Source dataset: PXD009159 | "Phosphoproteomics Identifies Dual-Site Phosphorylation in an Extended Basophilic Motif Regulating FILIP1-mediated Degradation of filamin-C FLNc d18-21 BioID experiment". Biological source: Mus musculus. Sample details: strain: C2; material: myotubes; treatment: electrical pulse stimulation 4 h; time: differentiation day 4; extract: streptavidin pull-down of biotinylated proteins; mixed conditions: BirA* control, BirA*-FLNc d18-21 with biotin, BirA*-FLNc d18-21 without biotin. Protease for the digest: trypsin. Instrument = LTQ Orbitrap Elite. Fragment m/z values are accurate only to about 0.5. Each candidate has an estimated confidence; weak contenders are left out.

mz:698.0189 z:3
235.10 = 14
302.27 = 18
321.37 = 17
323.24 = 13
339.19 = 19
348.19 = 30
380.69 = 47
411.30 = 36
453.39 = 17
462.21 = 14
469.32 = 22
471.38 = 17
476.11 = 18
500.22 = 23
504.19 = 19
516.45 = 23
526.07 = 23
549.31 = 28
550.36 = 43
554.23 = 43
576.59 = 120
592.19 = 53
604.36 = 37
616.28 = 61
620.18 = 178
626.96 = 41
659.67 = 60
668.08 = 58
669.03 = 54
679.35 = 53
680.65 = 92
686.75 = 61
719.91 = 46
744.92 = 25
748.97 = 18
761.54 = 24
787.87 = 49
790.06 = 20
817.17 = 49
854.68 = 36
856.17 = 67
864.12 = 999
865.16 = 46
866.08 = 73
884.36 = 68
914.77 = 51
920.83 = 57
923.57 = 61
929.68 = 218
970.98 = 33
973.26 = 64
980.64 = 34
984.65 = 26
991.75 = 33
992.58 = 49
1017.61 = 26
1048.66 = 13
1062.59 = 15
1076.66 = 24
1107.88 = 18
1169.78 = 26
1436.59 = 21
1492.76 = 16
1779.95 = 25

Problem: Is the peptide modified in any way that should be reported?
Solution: Yes: a heavy SILAC label on K7 and a heavy SILAC label on K19.

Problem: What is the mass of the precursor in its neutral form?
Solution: That works out to 2091.035 Da: (m/z − 1.00728) × 3.

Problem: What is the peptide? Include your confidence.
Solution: FSMPSLK[Label:13C(6)15N(2)]GEGPELDVNMPK[Label:13C(6)15N(2)] 98%

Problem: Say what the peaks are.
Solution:
b3-H2O: 348.19
y9(2+): 526.07
b5: 550.36
y10(2+): 554.23
y16(3+): 576.59
y17(3+): 620.18
y16(2+): 864.12
y17(2+): 929.68
y18(2+): 973.26

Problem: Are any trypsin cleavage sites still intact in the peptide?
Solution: Missed sites: 0.